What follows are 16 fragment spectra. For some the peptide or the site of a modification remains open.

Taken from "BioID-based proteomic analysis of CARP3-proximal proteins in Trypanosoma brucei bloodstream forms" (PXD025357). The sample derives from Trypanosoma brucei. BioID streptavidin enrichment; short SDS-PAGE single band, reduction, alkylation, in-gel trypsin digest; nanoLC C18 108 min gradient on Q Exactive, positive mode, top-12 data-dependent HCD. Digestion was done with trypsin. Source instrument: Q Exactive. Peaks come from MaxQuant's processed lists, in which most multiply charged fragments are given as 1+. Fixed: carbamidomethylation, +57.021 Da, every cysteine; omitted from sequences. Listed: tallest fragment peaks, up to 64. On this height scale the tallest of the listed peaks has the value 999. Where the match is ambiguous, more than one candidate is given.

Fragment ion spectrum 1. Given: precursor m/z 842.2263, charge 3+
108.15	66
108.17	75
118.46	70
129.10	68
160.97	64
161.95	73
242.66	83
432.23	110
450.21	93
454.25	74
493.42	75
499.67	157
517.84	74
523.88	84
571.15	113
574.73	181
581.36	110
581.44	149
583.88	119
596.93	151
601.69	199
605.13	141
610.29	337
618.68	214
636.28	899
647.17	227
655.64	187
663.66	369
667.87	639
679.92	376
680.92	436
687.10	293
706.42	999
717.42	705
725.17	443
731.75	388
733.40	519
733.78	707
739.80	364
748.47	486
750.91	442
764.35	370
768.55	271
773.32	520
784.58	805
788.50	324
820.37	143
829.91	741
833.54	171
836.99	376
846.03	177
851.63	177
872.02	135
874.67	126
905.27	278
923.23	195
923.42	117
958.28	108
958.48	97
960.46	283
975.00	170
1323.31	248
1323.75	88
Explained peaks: nothing assigned
ID: no peptide assigned

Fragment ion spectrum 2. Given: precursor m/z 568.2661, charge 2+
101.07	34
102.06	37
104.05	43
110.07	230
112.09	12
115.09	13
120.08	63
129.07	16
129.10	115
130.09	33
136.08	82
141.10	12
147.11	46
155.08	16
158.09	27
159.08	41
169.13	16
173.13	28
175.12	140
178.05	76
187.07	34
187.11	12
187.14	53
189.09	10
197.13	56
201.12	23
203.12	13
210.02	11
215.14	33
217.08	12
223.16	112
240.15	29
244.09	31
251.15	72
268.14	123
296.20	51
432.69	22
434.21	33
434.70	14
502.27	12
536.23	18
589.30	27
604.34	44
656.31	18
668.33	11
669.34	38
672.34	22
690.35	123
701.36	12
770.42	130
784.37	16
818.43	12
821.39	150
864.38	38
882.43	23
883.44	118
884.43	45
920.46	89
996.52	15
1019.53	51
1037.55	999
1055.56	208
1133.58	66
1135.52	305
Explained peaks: nothing assigned
ID: unidentified

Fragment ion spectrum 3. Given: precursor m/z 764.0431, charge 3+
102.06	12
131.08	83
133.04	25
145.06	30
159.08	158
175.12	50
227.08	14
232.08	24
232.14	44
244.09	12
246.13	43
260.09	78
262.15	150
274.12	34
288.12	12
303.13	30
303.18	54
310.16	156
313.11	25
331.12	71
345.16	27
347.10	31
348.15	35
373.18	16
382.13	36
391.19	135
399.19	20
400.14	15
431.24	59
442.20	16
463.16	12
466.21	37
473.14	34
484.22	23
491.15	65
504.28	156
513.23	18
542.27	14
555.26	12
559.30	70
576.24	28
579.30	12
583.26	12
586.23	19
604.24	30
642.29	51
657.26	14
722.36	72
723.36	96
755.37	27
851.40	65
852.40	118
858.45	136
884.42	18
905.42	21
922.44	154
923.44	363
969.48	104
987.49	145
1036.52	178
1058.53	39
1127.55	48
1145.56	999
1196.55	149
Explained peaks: 175.12 [y1 +R]; 262.15 [y2 +S]; 1145.56 [b10]; 851.40 [b14²⁺]; 884.42 [b8-H2O]; 1127.55 [b10-H2O]; 133.04 [C(cam) immonium]
ID: TAADRCQVSRYHQQLVDSR
Match confidence: long shot, 30%

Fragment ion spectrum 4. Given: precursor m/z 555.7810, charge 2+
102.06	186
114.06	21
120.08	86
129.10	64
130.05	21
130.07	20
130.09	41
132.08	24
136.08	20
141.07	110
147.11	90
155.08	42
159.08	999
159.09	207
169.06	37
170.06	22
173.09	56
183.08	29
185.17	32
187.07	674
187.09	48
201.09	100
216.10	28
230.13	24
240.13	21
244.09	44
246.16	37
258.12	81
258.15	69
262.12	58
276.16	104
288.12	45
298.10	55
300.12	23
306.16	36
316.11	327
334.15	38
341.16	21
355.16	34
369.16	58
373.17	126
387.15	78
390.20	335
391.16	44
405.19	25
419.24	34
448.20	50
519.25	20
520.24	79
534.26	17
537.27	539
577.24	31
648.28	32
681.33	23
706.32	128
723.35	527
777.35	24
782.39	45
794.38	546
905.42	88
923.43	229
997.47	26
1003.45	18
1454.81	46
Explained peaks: 419.24 [y3 +FPR]; 534.26 [y4 +D]; 681.33 [y5 +F]; 782.39 [y6 +T]; 997.47 [y8 +SQ]; 120.08 [F immonium]
ID: ISQTFDFPR
Match confidence: toss-up, 60%

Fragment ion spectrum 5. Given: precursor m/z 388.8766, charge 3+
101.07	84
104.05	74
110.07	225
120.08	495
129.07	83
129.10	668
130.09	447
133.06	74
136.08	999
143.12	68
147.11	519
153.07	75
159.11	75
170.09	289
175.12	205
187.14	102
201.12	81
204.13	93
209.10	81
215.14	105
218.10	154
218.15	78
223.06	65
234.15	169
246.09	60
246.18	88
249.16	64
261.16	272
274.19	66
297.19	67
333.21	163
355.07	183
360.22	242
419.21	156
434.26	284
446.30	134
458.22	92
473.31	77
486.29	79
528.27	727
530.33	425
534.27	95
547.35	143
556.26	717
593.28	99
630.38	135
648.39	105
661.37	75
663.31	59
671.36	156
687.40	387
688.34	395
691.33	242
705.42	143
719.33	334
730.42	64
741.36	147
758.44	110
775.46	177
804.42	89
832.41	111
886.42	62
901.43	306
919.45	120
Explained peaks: nothing assigned
ID: not identified

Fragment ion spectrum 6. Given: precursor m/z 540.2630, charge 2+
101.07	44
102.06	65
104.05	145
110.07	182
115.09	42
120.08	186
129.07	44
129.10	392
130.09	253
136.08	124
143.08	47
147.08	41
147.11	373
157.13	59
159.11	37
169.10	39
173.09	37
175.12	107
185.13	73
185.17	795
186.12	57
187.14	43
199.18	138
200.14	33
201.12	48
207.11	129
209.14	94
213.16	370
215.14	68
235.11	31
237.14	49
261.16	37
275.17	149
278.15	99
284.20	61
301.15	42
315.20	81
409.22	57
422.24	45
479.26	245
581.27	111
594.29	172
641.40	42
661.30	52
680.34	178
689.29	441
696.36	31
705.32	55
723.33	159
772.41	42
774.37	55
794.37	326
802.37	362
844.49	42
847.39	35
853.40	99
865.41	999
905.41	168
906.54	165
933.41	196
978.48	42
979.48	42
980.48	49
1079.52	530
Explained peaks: 147.11 [y1 +K]; 278.15 [y2 +M]; 689.29 [b5]; 802.37 [b6 +L]; 933.41 [b7 +M]; 129.10 [y1-H2O]; 130.09 [y1-NH3]; 661.30 [a5]; 774.37 [a6]; 1079.52 [precursor]; 101.07 [Q immonium]; 102.06 [E immonium]; 104.05 [M immonium]; 136.08 [Y immonium]
ID: [-17.0265]-QYREELMK
Match confidence: toss-up, 40%

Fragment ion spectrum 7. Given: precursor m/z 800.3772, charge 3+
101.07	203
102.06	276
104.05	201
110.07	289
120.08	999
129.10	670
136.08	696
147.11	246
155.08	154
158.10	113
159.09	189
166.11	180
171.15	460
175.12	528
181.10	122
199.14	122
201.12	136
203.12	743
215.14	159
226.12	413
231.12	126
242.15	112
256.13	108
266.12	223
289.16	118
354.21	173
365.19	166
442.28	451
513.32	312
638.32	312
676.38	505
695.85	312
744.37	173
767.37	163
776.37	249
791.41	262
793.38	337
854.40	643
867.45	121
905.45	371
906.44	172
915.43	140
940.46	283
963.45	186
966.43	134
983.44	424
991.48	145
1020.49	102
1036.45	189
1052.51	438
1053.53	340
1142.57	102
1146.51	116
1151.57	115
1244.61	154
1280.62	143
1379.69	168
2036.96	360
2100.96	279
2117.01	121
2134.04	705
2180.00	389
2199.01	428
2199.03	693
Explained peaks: nothing assigned
ID: no reliable match

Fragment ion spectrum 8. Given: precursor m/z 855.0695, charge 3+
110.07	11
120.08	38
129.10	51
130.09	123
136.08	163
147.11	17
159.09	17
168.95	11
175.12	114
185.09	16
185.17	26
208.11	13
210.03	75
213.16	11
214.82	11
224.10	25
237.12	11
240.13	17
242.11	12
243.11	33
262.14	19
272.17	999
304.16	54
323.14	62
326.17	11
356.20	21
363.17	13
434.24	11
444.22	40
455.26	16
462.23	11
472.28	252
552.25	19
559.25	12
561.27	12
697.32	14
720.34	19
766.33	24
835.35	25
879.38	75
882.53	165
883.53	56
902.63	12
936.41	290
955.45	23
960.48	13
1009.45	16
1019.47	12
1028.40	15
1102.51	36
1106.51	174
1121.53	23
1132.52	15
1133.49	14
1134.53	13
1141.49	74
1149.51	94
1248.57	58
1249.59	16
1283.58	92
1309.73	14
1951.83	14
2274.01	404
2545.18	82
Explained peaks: nothing assigned
ID: none found

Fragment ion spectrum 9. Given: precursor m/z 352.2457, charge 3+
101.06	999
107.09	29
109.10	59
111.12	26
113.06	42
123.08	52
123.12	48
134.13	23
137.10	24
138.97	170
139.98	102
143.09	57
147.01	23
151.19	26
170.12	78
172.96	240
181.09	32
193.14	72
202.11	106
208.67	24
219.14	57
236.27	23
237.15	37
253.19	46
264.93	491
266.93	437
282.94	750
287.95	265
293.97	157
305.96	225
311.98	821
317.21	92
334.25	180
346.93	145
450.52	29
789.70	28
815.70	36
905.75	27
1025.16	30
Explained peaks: nothing assigned
ID: not identified

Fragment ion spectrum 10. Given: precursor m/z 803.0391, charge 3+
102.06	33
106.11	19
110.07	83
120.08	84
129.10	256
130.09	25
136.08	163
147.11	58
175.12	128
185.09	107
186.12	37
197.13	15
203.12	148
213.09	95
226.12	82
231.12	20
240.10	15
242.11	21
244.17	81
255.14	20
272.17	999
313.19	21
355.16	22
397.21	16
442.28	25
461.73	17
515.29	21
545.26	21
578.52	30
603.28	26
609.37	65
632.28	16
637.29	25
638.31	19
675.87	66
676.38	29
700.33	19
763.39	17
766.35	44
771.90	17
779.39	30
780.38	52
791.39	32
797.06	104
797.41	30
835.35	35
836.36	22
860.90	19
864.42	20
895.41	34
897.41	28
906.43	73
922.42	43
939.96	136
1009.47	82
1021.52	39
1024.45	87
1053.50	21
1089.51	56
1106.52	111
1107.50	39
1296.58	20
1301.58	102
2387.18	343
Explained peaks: nothing assigned
ID: no reliable match

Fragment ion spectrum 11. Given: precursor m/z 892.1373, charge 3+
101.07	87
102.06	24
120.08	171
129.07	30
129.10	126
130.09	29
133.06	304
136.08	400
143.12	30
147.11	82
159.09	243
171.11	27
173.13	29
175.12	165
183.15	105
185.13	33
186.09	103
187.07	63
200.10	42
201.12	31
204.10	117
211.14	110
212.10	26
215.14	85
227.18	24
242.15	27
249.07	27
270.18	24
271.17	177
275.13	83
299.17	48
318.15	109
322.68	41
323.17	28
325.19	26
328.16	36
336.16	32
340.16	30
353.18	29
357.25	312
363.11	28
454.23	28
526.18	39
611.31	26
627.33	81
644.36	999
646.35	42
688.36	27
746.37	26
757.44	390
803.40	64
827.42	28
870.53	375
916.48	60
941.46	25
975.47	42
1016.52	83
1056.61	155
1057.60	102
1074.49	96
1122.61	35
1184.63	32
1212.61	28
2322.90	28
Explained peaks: 175.12 [y1 +R]; 644.36 [y5]; 322.68 [y5²⁺]; 757.44 [y6 +L]; 870.53 [y7 +L]; 1056.61 [y8 +W]; 336.16 [b3 +ATY]; 627.33 [y5-NH3]; 318.15 [b3-H2O]; 143.12 [int VA-CO]; 171.11 [int VA]; 183.15 [int LP-CO]; 200.10 [int AQ]; 211.14 [int LP]; 227.18 [int LL]; 242.15 [int QL]; 299.17 [int VAQ]; 328.16 [int AQQ]; 101.07 [Q immonium]; 102.06 [E immonium]; 136.08 [Y immonium]; 159.09 [W immonium]
ID: ATYASVAQQLKEEAQWLLPLMQR
Match confidence: very likely, 90%
Cleavages seen: 6 of 22
Source protein: ethanolamine kinase (Tb11.18.0017, Q386V0)

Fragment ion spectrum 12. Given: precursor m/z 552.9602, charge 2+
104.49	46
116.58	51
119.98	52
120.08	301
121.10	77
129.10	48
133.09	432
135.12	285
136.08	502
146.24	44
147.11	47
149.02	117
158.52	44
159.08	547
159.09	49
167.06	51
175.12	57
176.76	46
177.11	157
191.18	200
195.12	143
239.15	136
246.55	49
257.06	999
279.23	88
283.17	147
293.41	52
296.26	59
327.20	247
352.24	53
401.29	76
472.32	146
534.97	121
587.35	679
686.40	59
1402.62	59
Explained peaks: nothing assigned
ID: unassigned

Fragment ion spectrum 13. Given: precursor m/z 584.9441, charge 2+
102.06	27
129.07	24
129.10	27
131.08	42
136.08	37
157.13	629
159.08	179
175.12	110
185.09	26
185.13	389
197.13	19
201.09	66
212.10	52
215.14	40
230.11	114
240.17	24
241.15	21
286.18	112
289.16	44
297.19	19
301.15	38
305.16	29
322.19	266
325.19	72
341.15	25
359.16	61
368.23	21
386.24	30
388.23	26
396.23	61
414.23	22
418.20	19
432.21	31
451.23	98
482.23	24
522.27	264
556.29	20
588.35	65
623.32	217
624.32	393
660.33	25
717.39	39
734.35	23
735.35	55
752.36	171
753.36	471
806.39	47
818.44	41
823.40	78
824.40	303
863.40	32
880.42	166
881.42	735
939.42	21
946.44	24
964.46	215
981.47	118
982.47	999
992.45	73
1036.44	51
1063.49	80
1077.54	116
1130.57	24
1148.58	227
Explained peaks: nothing assigned
ID: no reliable match

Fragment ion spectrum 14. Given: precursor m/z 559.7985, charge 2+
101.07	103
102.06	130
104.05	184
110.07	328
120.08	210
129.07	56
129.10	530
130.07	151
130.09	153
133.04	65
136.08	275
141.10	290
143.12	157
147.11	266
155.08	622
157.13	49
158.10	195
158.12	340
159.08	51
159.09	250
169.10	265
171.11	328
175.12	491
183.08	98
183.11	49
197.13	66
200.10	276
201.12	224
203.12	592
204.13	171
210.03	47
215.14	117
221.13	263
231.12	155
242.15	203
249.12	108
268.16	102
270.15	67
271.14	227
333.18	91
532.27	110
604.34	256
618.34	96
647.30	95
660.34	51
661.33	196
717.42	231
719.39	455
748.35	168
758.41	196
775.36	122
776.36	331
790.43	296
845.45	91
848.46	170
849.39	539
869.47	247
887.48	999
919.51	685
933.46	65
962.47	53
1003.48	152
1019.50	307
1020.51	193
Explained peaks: nothing assigned
ID: no confident match

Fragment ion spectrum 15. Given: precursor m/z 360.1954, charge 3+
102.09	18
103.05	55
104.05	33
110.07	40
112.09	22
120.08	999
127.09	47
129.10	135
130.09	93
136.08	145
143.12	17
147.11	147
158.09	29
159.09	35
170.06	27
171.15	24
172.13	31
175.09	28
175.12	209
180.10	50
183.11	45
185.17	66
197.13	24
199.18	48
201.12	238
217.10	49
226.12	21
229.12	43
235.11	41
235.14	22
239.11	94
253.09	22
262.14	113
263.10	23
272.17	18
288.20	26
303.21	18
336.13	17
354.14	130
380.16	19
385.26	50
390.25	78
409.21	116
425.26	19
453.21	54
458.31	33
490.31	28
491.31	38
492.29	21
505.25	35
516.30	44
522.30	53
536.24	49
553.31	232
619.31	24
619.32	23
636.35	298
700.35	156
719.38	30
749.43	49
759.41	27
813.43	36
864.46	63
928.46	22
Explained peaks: nothing assigned
ID: unassigned

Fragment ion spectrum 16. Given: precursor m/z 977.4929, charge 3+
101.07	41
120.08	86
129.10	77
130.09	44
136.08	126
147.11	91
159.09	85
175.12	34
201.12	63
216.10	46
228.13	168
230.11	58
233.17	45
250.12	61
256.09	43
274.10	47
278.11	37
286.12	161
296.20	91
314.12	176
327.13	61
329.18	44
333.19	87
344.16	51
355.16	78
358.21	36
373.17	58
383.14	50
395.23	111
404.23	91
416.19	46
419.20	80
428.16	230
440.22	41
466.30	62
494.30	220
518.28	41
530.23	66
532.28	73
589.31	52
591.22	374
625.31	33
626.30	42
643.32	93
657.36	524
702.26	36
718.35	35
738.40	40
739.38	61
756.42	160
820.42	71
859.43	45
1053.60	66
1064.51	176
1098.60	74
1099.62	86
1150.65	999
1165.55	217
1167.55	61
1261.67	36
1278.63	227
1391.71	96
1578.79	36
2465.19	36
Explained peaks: nothing assigned
ID: unidentified